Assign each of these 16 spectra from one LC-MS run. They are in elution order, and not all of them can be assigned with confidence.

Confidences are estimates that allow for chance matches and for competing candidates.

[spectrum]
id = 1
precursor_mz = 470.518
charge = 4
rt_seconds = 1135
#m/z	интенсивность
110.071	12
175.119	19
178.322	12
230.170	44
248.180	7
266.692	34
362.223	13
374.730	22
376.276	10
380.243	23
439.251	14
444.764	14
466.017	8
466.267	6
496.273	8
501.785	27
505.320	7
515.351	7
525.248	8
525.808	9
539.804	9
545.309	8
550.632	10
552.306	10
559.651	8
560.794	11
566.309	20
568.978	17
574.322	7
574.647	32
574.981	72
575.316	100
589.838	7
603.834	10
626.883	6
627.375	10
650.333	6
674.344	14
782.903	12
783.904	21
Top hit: (tmt)-GK(tmt)N(deam)ENESEK(tmt)R
Probability correct: 98%
Alternatives: none found
Peak assignments: 175.119: y1; 230.170: whole tag; 266.692: y2++; 374.730: y4++; 380.243: b3++; 439.251: y5++; 444.764: b4++; 466.017: precursor-H2O++++; 466.267: precursor-H2O++++ M+1; 496.273: y6++; 501.785: b5++; 515.351: y2-NH3; 560.794: y7++; 566.309: b6++; 674.344: b8++

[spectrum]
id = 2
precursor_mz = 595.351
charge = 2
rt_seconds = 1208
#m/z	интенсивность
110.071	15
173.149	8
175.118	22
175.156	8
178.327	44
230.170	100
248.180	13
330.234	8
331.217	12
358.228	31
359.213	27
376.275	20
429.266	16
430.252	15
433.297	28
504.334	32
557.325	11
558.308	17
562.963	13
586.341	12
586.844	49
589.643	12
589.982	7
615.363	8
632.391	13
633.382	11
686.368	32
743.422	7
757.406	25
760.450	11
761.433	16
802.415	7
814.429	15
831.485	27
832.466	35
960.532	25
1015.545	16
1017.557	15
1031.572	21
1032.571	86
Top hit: (tmt)-Q(deam)AQQAGK(tmt)
Probability correct: 80%
Alternatives: (tmt)-QAQ(deam)QAGK(tmt), probability 15%
The peaks do not settle the modification site.
Peak assignments for the leading candidate: 230.170: whole tag; 331.217: a1; 359.213: b1; 376.275: y1; 430.252: b2; 433.297: y2; 504.334: y3; 558.308: b3; 586.341: precursor-H2O++; 586.844: precursor-NH3++; 615.363: y4-NH3; 632.391: y4; 686.368: b4; 743.422: y5-NH3; 757.406: b5; 760.450: y5; 814.429: b6; 831.485: y6

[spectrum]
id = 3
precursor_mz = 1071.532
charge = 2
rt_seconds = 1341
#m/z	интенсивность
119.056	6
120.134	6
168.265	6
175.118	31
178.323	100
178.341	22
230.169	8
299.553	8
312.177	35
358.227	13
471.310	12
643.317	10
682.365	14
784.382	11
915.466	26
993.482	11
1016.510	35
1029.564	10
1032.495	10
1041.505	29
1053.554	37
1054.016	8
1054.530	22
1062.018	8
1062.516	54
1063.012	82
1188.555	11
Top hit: (tmt)-QLSQQSDGDRDLQEHR with an M+1 precursor
Probability correct: 90%
Alternatives: none found
Peak assignments: 175.118: y1; 230.169: whole tag; 312.177: y2; 358.227: b1; 471.310: b2; 682.365: y5; 1016.510: b7; 1062.018: precursor-H2O++; 1062.516: precursor-NH3++; 1063.012: precursor-NH3++ M+1; 1188.555: b9

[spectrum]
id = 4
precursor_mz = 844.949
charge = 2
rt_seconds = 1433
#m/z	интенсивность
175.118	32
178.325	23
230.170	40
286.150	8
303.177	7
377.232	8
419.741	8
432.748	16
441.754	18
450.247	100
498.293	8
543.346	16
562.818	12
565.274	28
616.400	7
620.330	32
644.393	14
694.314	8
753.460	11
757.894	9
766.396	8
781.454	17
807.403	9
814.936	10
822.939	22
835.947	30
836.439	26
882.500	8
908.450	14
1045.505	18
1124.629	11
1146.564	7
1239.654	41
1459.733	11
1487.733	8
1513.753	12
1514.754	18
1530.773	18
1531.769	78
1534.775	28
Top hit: (tmt)-KGQTHTLEDFQR
Probability correct: 90%
Alternatives: K(tmt)GQTHTLEDFQR, probability 5%
The peaks do not settle the modification site.
Peak assignments for the leading candidate: 175.118: y1; 230.170: whole tag; 286.150: y2-NH3; 303.177: y2; 432.748: b6-H2O++; 441.754: b6++; 450.247: y3; 498.293: b7++; 543.346: b3; 562.818: b8++; 565.274: y4; 616.400: a4; 620.330: b9++; 644.393: b4; 694.314: y5; 753.460: a5; 757.894: b11++; 781.454: b5; 807.403: y6; 835.947: precursor-H2O++; 836.439: precursor-NH3++; 882.500: b6; 908.450: y7; 1045.505: y8; 1124.629: b8; 1146.564: y9; 1239.654: b9

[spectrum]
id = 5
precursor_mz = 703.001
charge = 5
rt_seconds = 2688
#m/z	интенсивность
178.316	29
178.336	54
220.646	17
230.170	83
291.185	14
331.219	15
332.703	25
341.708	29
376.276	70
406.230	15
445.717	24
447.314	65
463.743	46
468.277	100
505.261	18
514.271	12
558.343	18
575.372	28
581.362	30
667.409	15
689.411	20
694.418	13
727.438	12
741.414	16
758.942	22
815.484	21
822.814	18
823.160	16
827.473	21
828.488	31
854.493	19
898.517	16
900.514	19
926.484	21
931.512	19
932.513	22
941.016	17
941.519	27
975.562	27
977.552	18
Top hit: (tmt)-THLTEDTPK(tmt)VNADIEK(tmt)VNQNQAK(tmt) with an M+1 precursor
Probability correct: 99%
Alternatives: none found
Peak assignments: 230.170: whole tag; 291.185: b3++; 331.219: b1; 332.703: b4-H2O++; 341.708: b4++; 376.276: y1; 406.230: b5++; 447.314: y2; 463.743: b6++; 468.277: b2; 505.261: b7-H2O++; 514.271: b7++; 558.343: y3-NH3; 575.372: y3; 581.362: b3; 689.411: y4; 694.418: y8++; 741.414: b9++; 758.942: y9++; 815.484: y10++; 827.473: b16+++; 828.488: y16+++; 854.493: int PK(tmt)VNAD; 898.517: b18+++; 900.514: y18+++; 926.484: b6; 931.512: y6; 932.513: b13-NH3++; 941.016: b13++; 941.519: b13++ M+1

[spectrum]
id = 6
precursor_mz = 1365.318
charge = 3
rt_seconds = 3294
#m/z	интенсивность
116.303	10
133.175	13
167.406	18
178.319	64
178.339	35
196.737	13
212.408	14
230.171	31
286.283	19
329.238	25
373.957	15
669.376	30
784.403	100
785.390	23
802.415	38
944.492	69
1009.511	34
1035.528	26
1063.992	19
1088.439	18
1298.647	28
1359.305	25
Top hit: (tmt)-VGPADDGPAPSGEEEGEGGGEAGGK(tmt)EPAADAAPGPSAAFR with an M+1 precursor
Probability correct: 60%
Alternatives: none found
Peak assignments: 230.171: whole tag; 329.238: b1; 669.376: b5; 784.403: b6; 785.390: y8-NH3; 802.415: y8; 944.492: y10; 1009.511: b9; 1298.647: y14; 1359.305: precursor-NH3+++

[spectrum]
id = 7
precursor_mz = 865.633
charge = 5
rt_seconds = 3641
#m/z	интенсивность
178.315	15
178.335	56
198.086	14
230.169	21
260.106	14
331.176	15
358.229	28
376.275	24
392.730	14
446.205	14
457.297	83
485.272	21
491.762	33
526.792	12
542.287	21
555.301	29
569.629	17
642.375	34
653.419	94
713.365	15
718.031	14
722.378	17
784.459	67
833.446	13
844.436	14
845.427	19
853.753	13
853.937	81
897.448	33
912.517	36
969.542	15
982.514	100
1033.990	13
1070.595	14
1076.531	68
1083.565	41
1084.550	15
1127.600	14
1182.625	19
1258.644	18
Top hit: (tmt)-QVPVMQGTGMQGASIQGGSQPGGFSPGQNQVTPQDHEK(tmt) with an M+1 precursor
Probability correct: 90%
Alternatives: none found
Peak assignments: 230.169: whole tag; 260.106: int MQ; 358.229: b1; 376.275: y1; 446.205: int PGGFS; 457.297: b2; 491.762: y6++; 542.287: y7++; 569.629: y13+++; 642.375: y3; 653.419: b4; 718.031: y18+++; 784.459: b5; 845.427: y13-NH3++; 853.937: y13++; 897.448: y14++; 912.517: b6; 969.542: b7; 982.514: y6; 1070.595: b8; 1076.531: y18++; 1083.565: y7; 1127.600: b9; 1182.625: y8; 1258.644: b10

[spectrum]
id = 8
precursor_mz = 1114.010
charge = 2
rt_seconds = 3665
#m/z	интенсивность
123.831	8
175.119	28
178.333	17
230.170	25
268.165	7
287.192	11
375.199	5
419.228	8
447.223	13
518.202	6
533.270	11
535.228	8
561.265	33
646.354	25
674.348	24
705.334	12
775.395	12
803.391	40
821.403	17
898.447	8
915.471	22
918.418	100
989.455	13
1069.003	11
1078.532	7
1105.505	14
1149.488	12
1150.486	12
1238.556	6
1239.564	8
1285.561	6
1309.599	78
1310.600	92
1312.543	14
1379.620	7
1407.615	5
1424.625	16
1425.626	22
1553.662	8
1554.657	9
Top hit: (tmt)-GC(cam)NIEN(deam)AC(cam)YPLGIC(cam)AER
Probability correct: 99%
Alternatives: none found
Peak assignments: 175.119: y1; 230.170: whole tag; 268.165: int PLG; 287.192: b1; 375.199: y3; 419.228: a2; 447.223: b2; 518.202: y4-NH3; 533.270: a3; 535.228: y4; 561.265: b3; 646.354: a4; 674.348: b4; 705.334: y6; 775.395: a5; 803.391: b5; 898.447: y8-NH3; 915.471: y8; 918.418: b6; 989.455: b7; 1078.532: y9; 1105.505: precursor-NH3++; 1149.488: b8; 1150.486: b8 M+1; 1238.556: y10; 1239.564: y10 M+1; 1309.599: y11; 1310.600: y11 M+1; 1312.543: b9; 1424.625: y12; 1425.626: y12 M+1; 1553.662: y13; 1554.657: y13 M+1

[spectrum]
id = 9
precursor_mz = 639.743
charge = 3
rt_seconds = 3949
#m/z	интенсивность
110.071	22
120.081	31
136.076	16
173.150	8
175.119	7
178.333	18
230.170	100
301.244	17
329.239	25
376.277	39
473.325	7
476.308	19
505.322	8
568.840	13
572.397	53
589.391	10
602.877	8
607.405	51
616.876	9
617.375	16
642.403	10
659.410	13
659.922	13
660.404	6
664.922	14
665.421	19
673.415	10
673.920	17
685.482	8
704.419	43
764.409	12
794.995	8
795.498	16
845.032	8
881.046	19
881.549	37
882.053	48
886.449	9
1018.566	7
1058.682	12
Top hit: (tmt)-VFLN(deam)GNK(tmt)LPVK(tmt)
Probability correct: 99%
Alternatives: none found
Peak assignments: 120.081: imm F; 230.170: whole tag; 301.244: a1; 329.239: b1; 376.277: y1; 476.308: b2; 572.397: y3; 589.391: b3; 607.405: y7++; 616.876: b7++; 664.922: y8++; 665.421: y8++ M+1; 673.415: b8++; 685.482: y4; 704.419: b4; 794.995: y10++

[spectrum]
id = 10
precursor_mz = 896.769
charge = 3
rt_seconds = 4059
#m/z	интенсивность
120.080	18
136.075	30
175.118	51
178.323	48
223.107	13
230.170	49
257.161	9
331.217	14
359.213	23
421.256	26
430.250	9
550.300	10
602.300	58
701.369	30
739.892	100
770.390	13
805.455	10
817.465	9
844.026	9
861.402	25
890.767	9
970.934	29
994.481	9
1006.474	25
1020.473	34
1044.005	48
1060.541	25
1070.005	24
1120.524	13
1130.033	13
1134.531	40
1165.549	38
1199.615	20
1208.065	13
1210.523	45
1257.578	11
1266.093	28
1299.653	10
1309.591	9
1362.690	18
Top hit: (tmt)-EAGDVC(cam)YADVYRD(-h2o)GTGVVEFVR
Probability correct: 55%
Alternatives: (tmt)-EAGDVC(cam)YADVYRDGT(-h2o)GVVEFVR, probability 30%
The peaks do not settle the modification site.
Peak assignments for the leading candidate: 120.080: imm F; 136.075: imm Y; 175.118: y1; 230.170: whole tag; 257.161: y2-NH3; 331.217: a1; 359.213: b1; 421.256: y3; 430.250: b2; 550.300: y4; 602.300: b4; 701.369: b5; 739.892: y13++; 805.455: y7; 861.402: b6; 890.767: precursor-H2O+++; 970.934: b16++; 994.481: y17++; 1020.473: b17++; 1044.005: y18++; 1060.541: y10; 1070.005: b18++; 1130.033: y20++; 1134.531: b19++; 1165.549: y21++; 1199.615: y11-NH3; 1208.065: b20++; 1210.523: b9; 1309.591: b10; 1362.690: y12-NH3

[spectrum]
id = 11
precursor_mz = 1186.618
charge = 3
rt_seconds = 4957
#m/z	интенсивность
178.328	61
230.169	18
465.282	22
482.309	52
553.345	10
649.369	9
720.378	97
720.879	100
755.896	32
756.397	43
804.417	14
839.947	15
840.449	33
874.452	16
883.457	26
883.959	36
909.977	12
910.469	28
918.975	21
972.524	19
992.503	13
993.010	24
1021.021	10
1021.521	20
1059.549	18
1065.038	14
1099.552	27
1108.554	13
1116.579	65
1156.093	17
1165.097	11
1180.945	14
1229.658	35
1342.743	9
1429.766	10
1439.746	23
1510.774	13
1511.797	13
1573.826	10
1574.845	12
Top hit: (tmt)-GPSPRPPATAYDAPASAFGSSLLGSGGSAFAPPLR with an M+1 precursor
Probability correct: 90%
Alternatives: none found
Peak assignments: 230.169: whole tag; 465.282: y4-NH3; 482.309: y4; 553.345: y5; 720.378: b12++; 720.879: b12++ M+1; 755.896: b13++; 756.397: b13++ M+1; 804.417: b14++; 839.947: b15++; 840.449: b15++ M+1; 874.452: b16-H2O++; 883.457: b16++; 883.959: b16++ M+1; 909.977: b17-H2O++; 910.469: b17-NH3++; 918.975: b17++; 972.524: y10; 992.503: b18++; 993.010: b18++ M+1; 1021.021: b19++; 1021.521: b19++ M+1; 1059.549: y11; 1099.552: y12-NH3; 1108.554: y24-NH3++; 1116.579: y12; 1156.093: b22-NH3++; 1229.658: y13; 1342.743: y14; 1429.766: y15; 1439.746: b12; 1510.774: b13; 1573.826: y17

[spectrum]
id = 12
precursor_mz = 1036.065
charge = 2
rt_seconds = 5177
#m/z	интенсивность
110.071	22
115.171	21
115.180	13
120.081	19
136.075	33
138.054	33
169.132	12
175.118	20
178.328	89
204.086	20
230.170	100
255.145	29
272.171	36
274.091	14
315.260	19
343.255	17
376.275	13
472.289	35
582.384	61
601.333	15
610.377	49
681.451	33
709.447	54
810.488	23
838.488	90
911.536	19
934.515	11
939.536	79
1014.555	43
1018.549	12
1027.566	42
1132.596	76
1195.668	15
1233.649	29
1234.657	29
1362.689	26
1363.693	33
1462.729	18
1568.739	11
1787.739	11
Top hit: (tmt)-LD(-h2o)GLVETPTGYIESLPR
Probability correct: 85%
Alternatives: none found
Peak assignments: 136.075: imm Y; 175.118: y1; 230.170: whole tag; 255.145: y2-NH3; 272.171: y2; 315.260: a1; 343.255: b1; 472.289: y4; 582.384: a4; 601.333: y5; 610.377: b4; 681.451: a5; 709.447: b5; 810.488: a6; 838.488: b6; 911.536: a7; 939.536: b7; 1027.566: precursor-NH3++; 1132.596: y10; 1233.649: y11; 1234.657: y11 M+1; 1362.689: y12; 1363.693: y12 M+1

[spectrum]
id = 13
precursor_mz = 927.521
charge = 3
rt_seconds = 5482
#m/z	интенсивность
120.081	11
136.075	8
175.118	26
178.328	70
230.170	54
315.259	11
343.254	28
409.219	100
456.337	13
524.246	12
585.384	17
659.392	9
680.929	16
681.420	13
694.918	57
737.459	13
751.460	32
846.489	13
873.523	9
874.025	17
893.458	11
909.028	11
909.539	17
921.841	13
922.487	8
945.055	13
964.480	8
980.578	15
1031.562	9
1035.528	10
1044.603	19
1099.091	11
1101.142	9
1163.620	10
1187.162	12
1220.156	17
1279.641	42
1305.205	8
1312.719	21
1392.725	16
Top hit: (tmt)-LLEFNQGK(tmt)LPFAAAQIGN(deam)SFR
Probability correct: 98%
Alternatives: none found
Peak assignments: 120.081: imm F; 175.118: y1; 230.170: whole tag; 315.259: a1; 343.254: b1; 409.219: y3; 456.337: b2; 524.246: y4; 585.384: b3; 694.918: b8++; 751.460: b9++; 846.489: b5; 873.523: b11++; 874.025: b11++ M+1; 893.458: y8; 909.028: b12++; 921.841: precursor-NH3+++; 964.480: y9; 1031.562: b7; 1035.528: y10; 1279.641: y12; 1392.725: y13

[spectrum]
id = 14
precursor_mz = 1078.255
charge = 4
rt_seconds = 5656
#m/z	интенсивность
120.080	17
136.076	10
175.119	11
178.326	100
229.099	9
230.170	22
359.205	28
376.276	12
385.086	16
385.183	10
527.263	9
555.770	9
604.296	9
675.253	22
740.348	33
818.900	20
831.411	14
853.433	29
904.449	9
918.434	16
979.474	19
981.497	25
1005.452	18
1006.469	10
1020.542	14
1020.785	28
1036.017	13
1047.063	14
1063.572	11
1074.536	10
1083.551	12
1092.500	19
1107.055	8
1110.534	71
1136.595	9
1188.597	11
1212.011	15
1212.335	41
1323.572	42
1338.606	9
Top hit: (tmt)-MYTDIQEPM(ox)LNAAQEQFGGNPFASVGSSSSSGEGTQPSR with an M+2 precursor
Probability correct: 50%
Alternatives: (tmt)-MYTDIQEPMLNAAQEQFGGNP(ox)FASVGSSSSSGEGTQPSR with an M+2 precursor, probability 35%
The peaks do not settle the modification site.
Peak assignments for the leading candidate: 120.080: imm F; 136.076: imm Y; 175.119: y1; 230.170: whole tag; 359.205: y3; 385.183: int NAAQ; 740.348: b4; 831.411: y8; 853.433: b5; 918.434: y9; 981.497: b6; 1005.452: y10; 1092.500: y11; 1110.534: b7; 1323.572: y14

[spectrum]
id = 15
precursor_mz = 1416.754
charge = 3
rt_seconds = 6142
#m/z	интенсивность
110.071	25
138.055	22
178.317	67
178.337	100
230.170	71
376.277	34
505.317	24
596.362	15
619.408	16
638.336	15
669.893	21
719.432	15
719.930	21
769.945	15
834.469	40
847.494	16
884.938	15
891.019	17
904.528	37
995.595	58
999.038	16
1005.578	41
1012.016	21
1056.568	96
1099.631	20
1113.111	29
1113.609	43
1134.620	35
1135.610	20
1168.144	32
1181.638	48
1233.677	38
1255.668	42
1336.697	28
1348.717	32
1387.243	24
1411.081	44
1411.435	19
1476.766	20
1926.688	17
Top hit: (tmt)-SASYK(tmt)PVFVTEITDDLHFYVQDVETGTQLEK(tmt) with an M+1 precursor
Probability correct: 99%
Alternatives: none found
Peak assignments: 110.071: imm H; 230.170: whole tag; 376.277: y1; 505.317: y2; 596.362: b7++; 638.336: b4; 669.893: b8++; 719.432: b9++; 719.930: b9++ M+1; 769.945: b10++; 834.469: b11++; 847.494: y5; 891.019: b12++; 904.528: y6; 995.595: b5; 999.038: b14++; 1005.578: y7; 1012.016: y15++; 1056.568: b15++; 1113.111: b16++; 1113.609: b16++ M+1; 1134.620: y8; 1181.638: b17++; 1233.677: y9; 1336.697: b19++; 1348.717: y10; 1476.766: y11

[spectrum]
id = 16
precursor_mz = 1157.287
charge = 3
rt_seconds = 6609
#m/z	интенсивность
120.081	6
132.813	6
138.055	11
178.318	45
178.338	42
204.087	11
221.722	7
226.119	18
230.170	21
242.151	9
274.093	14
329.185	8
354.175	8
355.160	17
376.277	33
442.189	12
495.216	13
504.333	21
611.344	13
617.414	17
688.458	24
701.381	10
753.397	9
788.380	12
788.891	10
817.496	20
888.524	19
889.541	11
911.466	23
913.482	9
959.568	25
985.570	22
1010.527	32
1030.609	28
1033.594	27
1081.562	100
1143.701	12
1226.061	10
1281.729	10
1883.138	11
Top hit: (tmt)-SFFWNVAPGAESAVASFVTQLAAAEALQK(tmt) with an M+1 precursor
Probability correct: 55%
Alternatives: (tmt)-SFFWNVAPGAESAVASFVTQ(deam)LAAAEALQK(tmt), probability 35%
Deamidation and a 13C precursor both add about 1 Da.
Peak assignments for the leading candidate: 120.081: imm F; 226.119: int APG; 230.170: whole tag; 242.151: int QL; 355.160: int PGAE; 376.277: y1; 442.189: int PGAES; 504.333: y2; 611.344: b3; 617.414: y3; 688.458: y4; 817.496: y5; 888.524: y6; 911.466: b5; 959.568: y7; 1010.527: b6; 1030.609: y8; 1081.562: b7; 1143.701: y9

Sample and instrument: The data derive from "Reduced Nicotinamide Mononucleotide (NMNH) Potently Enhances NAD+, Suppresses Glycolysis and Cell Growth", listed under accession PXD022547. Organism: Homo sapiens. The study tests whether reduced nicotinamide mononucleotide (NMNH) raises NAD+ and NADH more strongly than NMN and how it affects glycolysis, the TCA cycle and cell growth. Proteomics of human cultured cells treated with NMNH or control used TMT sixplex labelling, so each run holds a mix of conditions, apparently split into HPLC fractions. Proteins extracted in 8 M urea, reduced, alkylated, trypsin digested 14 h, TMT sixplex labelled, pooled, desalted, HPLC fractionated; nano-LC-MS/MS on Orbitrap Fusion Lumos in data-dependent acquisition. Digestion enzyme: trypsin. How were the spectra acquired? On Orbitrap Fusion Lumos, using HCD.